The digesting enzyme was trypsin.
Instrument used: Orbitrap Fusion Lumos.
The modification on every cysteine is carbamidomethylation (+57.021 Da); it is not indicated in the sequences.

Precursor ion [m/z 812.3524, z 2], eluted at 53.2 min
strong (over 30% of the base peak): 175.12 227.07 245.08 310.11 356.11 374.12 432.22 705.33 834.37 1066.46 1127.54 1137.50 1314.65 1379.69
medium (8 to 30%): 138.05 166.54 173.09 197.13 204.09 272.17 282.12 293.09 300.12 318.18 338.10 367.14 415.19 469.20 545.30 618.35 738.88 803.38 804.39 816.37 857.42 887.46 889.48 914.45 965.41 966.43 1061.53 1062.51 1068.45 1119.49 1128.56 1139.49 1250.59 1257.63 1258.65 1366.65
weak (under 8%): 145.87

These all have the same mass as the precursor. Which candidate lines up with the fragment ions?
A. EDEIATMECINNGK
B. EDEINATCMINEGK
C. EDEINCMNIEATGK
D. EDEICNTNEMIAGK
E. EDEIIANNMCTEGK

The answer is A, EDEIATMECINNGK. Matches (b and y ions) = 10 for A, 4 for B, 6 for C, 5 for D and 4 for E.

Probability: 0.99
Peaks accounted for:
432.22: y4
545.30: y5
705.33: y6
834.37: y7
965.41: y8
1066.46: y9
1137.50: y10
1250.59: y11
245.08: b2
374.12: b3
415.19: y4-NH3
816.37: y7-H2O
1119.49: y10-H2O
227.07: b2-H2O
356.11: b3-H2O
469.20: b4-H2O
173.09: internal AT